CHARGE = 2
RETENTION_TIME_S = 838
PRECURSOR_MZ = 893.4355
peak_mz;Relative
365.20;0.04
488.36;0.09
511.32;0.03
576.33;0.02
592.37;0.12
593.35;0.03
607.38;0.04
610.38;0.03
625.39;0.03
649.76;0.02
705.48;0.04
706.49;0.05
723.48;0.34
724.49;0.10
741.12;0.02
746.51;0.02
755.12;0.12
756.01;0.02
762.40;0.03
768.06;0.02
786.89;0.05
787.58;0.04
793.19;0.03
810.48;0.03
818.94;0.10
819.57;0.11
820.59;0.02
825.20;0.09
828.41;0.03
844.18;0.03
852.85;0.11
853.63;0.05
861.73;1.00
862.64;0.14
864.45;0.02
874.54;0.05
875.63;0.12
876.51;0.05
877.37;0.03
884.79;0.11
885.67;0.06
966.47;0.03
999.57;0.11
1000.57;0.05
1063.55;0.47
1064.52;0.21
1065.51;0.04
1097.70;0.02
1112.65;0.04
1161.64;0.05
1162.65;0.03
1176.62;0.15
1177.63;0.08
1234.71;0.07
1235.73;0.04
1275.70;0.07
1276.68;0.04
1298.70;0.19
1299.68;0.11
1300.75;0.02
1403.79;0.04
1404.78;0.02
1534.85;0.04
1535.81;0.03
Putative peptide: HNMKVLPGM[Oxidation]HHPIQM
Assignment confidence: 99%
Theoretical neutral mass: 1784.8637 Da
Mass error: -4.0 ppm
Backbone bonds with an ion: 12 of 14
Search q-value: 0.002
Protein match: CUGBP Elav-like family member 1 (CELF1, Q92879)
Protein's organism: Homo sapiens
Precursor neutral mass: 1784.856 Da
Ions assigned:
365.20	b(3)-H2O
488.36	y(4)
511.32	b(4)
592.37	b(5)-H2O
607.38	y(5)-H2O
610.38	b(5)
625.39	y(5)
705.48	b(6)-H2O
706.49	b(6)-NH3
723.48	b(6)
724.49	b(6)+i
755.12	b(13)²⁺
762.40	y(6)
768.06	y(13)²⁺
818.94	b(14)²⁺
825.20	y(14)²⁺
884.79	precursor-H2O²⁺
966.47	y(8)
1063.55	y(9)
1064.52	y(9)+i
1161.64	b(10)
1162.65	b(10)+i
1176.62	y(10)
1177.63	y(10)+i
1275.70	y(11)
1276.68	y(11)+i
1298.70	b(11)
1299.68	b(11)+i
1403.79	y(12)
1404.78	y(12)+i
1534.85	y(13)
1535.81	y(13)+i

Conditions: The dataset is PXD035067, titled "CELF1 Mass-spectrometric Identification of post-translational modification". This one is from Homo sapiens. Experimental condition: strain: MCF-10A; material: cells, GFP-CELF1 immunoprecipitate gel band; genotype: overexpression of GFP-tagged wild-type CELF1; extract: chymotrypsin digest. The proteins were cleaved with chymotrypsin. These are CID spectra acquired on Orbitrap Fusion Lumos. Expect fragment mass errors of up to 0.5 m/z.